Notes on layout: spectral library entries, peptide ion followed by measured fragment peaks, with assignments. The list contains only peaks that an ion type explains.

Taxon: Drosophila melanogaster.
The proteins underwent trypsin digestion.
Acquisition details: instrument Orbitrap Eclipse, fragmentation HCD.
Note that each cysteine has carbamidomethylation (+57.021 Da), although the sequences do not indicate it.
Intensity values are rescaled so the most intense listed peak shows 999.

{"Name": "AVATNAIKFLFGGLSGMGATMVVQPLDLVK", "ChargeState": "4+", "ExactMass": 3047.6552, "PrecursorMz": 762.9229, "m_z": [171.113, 212.103, 228.134, 230.114, 242.150, 246.181, 325.188, 326.172, 327.201, 342.717, 358.173, 359.266, 375.203, 403.199, 439.255, 440.214, 474.292, 510.270, 511.252, 528.277, 536.324, 538.324, 624.338, 641.362, 684.428, 702.404, 765.433, 794.473, 795.460, 812.488, 911.553, 916.522, 945.507, 1010.623, 1029.604, 1141.662, 1176.672, 1242.717, 1290.711], "height": [284, 110, 177, 83, 113, 52, 86, 195, 76, 60, 56, 68, 90, 125, 144, 55, 71, 56, 84, 153, 85, 81, 70, 78, 999, 120, 66, 142, 368, 267, 752, 189, 91, 425, 258, 163, 156, 112, 124], "ann": ["b2", "GAT-18 internal", "GGL internal", "GAT internal", "b3", "y2", "b4-18", "PLD internal", "VVQ internal", "y6(2+)", "ATNA internal", "y3", "LFGG internal", "ATMV internal", "PLDL internal", "b5-17", "y4", "b6-18", "b6-17", "b6", "KFLF internal", "PLDLV internal", "b7-17", "b7", "y6", "b14(2+)", "b16-18(2+)", "y7-18", "y7-17", "y7", "y8", "b9", "b20-18(2+)", "y9", "b10", "y10", "b11", "y11", "b13"]}
Confidence: firm, 99%

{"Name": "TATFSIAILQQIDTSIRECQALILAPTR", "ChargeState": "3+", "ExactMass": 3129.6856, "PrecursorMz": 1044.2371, "m_z": [173.092, 175.119, 221.128, 235.108, 249.123, 256.129, 272.161, 274.140, 318.145, 336.155, 356.193, 373.220, 385.245, 403.198, 419.229, 421.208, 427.231, 444.257, 490.230, 508.241, 557.341, 603.314, 621.322, 670.424, 674.351, 692.361, 714.394, 770.931, 771.438, 787.436, 805.444, 814.449, 864.974, 922.486, 979.029, 982.604, 1034.054, 1034.551, 1098.082, 1098.580, 1107.088, 1107.589, 1142.641, 1143.637, 1155.124, 1163.630, 1164.132, 1211.658, 1220.172, 1220.674, 1247.185, 1255.691, 1256.193, 1271.676, 1312.233, 1312.734, 1347.242, 1355.749, 1356.250, 1429.280, 1429.785, 1826.943, 1827.939], "height": [68, 30, 30, 13, 33, 123, 24, 75, 52, 16, 42, 59, 13, 57, 19, 22, 14, 51, 74, 29, 37, 38, 20, 14, 101, 48, 36, 16, 25, 42, 16, 34, 300, 111, 99, 14, 22, 34, 25, 139, 275, 431, 17, 22, 30, 457, 858, 27, 319, 599, 37, 501, 999, 15, 130, 311, 24, 179, 337, 44, 113, 13, 23], "ann": ["b2", "y1", "TF-28 internal", "FS internal", "TF internal", "b3-18", "SIA internal", "b3", "TFS-18 internal", "TFS internal", "y3-17", "y3", "SIAI internal", "b4-18", "FSIA internal", "b4", "y4-17", "y4", "b5-18", "b5", "y5", "b6-18", "b6", "y6", "b7-18", "b7", "y12(2+)", "y13(2+)", "y13(2+) iso1", "b8-18", "b8", "y14(2+)", "y15(2+)", "y16(2+)", "y17(2+)", "y9", "y18-18(2+)", "y18-17(2+)", "y19-18(2+)", "y19-17(2+)", "y19(2+)", "y19(2+) iso1", "y10", "y10 iso1", "y20-17(2+)", "y20(2+)", "y20(2+) iso1", "y21-17(2+)", "y21(2+)", "y21(2+) iso1", "y22-17(2+)", "y22(2+)", "y22(2+) iso1", "y11", "y23(2+)", "y23(2+) iso1", "y24-17(2+)", "y24(2+)", "y24(2+) iso1", "y25(2+)", "y25(2+) iso1", "y16-17", "y16-17 iso1"]}
Confidence: firm, 99%

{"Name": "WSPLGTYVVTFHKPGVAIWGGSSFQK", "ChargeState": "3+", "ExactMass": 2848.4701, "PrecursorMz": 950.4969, "m_z": [159.092, 183.149, 211.144, 246.124, 254.150, 256.108, 257.161, 258.145, 266.162, 268.166, 274.119, 275.172, 285.135, 304.130, 322.140, 325.187, 353.161, 369.214, 386.182, 413.230, 421.208, 422.240, 438.271, 485.250, 509.272, 514.273, 532.277, 631.345, 653.325, 667.348, 710.346, 731.397, 799.924, 800.425, 859.459, 873.456, 873.961, 896.424, 923.983, 973.515, 1009.509, 1023.050, 1080.545, 1155.105, 1174.610, 1179.616, 1183.616, 1231.651, 1236.642, 1240.158, 1279.677, 1280.178, 1288.684, 1315.677, 1323.695, 1332.199, 1332.701, 1333.687, 1461.781, 1598.842, 1745.900, 1846.957, 1946.023], "height": [221, 313, 142, 80, 37, 28, 33, 60, 131, 99, 115, 39, 30, 39, 29, 58, 60, 71, 44, 33, 41, 45, 28, 26, 31, 116, 77, 101, 65, 63, 245, 75, 38, 47, 174, 35, 46, 323, 98, 146, 120, 131, 166, 73, 53, 29, 368, 37, 55, 117, 34, 69, 285, 51, 27, 47, 94, 999, 124, 100, 35, 52, 32], "ann": ["imm W", "PL-28 internal", "PL internal", "a2", "PGV internal", "b2-18", "y2-18", "y2-17", "HK internal", "PLG internal", "b2", "y2", "FH internal", "GTY-18 internal", "GTY internal", "PGVA internal", "b3-18", "PLGT internal", "TFH internal", "FHK internal", "GTYV internal", "y3", "PGVAI internal", "VTFH internal", "y4", "TFHK internal", "PLGTY internal", "PLGTYV internal", "y6", "y13(2+)", "y7", "y14(2+)", "y15(2+)", "y15(2+) iso1", "y24(3+)", "y16(2+)", "y16(2+) iso1", "y8", "y17(2+)", "y18(2+)", "y9", "y19(2+)", "y10", "y21(2+)", "y22-18(2+)", "y11", "y22(2+)", "y23-17(2+)", "y12", "y23(2+)", "y24-18(2+)", "y24-17(2+)", "y24(2+)", "y13-18", "y25-17(2+)", "y25(2+)", "y25(2+) iso1", "y13", "y14", "y15", "y16", "y17", "y18"]}
Confidence: firm, 99%

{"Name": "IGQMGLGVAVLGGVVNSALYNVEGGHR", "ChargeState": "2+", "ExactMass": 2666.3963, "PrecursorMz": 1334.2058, "m_z": [157.095, 175.119, 299.173, 302.153, 426.220, 470.205, 487.233, 555.259, 600.317, 639.327, 657.335, 756.406, 768.375, 827.442, 926.511, 931.439, 1044.520, 1115.543, 1202.589, 1316.626, 1415.703, 1571.784, 1611.793, 1628.811, 1724.874, 1741.890, 1840.956, 1911.999], "height": [54, 166, 143, 141, 301, 124, 95, 116, 70, 90, 68, 68, 218, 208, 81, 169, 159, 89, 119, 347, 385, 289, 138, 999, 93, 707, 205, 530], "ann": ["GV internal", "y1", "b3", "MGL internal", "y4", "b5-17", "b5", "y5", "b6", "b7-18", "b7", "b8", "y7", "b9", "b10", "y8", "y9", "y10", "y11", "y12", "y13", "y15", "y16-17", "y16", "y17-17", "y17", "y18", "y19"]}
Confidence: firm, 99%

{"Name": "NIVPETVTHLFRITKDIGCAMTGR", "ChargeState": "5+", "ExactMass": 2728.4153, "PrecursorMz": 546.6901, "m_z": [175.119, 200.139, 228.134, 327.203, 328.150, 333.188, 464.228, 535.265, 625.992, 659.676, 692.698, 693.034, 695.294, 726.380, 752.316, 769.399, 769.728, 801.747, 813.417, 813.916, 865.401, 869.956, 938.481, 980.423, 989.007, 989.508], "height": [112, 999, 266, 107, 89, 161, 186, 301, 152, 152, 74, 116, 106, 438, 265, 250, 396, 48, 60, 76, 102, 138, 94, 49, 97, 155], "ann": ["y1", "a2", "b2", "b3", "PET internal", "y3", "y4", "y5", "y16(3+)", "y17(3+)", "y18(3+)", "y18(3+) iso1", "y6", "y19(3+)", "y7", "y20(3+)", "y20(3+) iso1", "y21(3+)", "y14(2+)", "y14(2+) iso1", "y8", "y15(2+)", "y16(2+)", "y9", "y17(2+)", "y17(2+) iso1"]}
Confidence: firm, 99%

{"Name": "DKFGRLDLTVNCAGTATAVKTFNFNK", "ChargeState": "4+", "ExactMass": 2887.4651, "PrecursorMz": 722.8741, "m_z": [173.092, 173.128, 201.123, 204.080, 214.119, 226.119, 232.075, 244.129, 261.156, 262.119, 275.081, 289.097, 346.118, 373.188, 391.198, 408.224, 416.720, 442.241, 473.262, 514.781, 522.268, 523.786, 564.315, 573.320, 585.320, 620.838, 630.341, 669.337, 671.361, 690.868, 699.873, 710.356, 717.403, 726.385, 726.885, 735.392, 745.875, 752.373, 753.362, 770.384, 806.402, 806.899, 814.422, 815.408, 832.431, 863.430, 863.919, 872.429, 876.786, 881.457, 882.456, 898.478, 921.962, 945.515, 980.522, 997.547, 1018.564, 1028.552, 1046.563, 1051.558, 1068.584, 1117.636, 1145.632, 1152.609, 1169.632, 1223.639, 1240.670, 1259.673, 1341.714, 1381.718, 1398.738, 1469.774], "height": [92, 285, 153, 108, 105, 679, 112, 357, 359, 100, 365, 94, 197, 100, 165, 193, 274, 95, 143, 439, 270, 398, 197, 211, 182, 152, 236, 284, 138, 118, 665, 145, 109, 91, 111, 620, 83, 109, 129, 850, 77, 146, 91, 507, 446, 113, 219, 669, 94, 148, 262, 999, 176, 386, 130, 525, 119, 643, 555, 128, 515, 210, 426, 138, 622, 80, 399, 280, 129, 100, 397, 175], "ann": ["TA internal", "TV-28 internal", "TV internal", "CA-28 internal", "VN internal", "b2-18", "CA internal", "b2", "y2", "FN internal", "NC internal", "CAG internal", "NCA internal", "b3-18", "b3", "y3", "b7(2+)", "GRLD internal", "b8(2+)", "b9-18(2+)", "y4", "b9(2+)", "b10-18(2+)", "b10(2+)", "y10(2+)", "y11(2+)", "b11(2+)", "y5", "y12(2+)", "y13-18(2+)", "y13(2+)", "b12(2+)", "b6", "y14-18(2+)", "y14-17(2+)", "y14(2+)", "b13(2+)", "y6-18", "y6-17", "y6", "y15-18(2+)", "y15-17(2+)", "y22(3+)", "y15(2+)", "b7", "y16-18(2+)", "y16-17(2+)", "y16(2+)", "b24(3+)", "y7-17", "y24(3+)", "y7", "y17(2+)", "b8", "y8-17", "y8", "a9", "b9-18", "b9", "y9-17", "y9", "a10", "b10", "y10-17", "y10", "y11-17", "y11", "b11", "y12", "y13-17", "y13", "y14"]}
Confidence: firm, 98%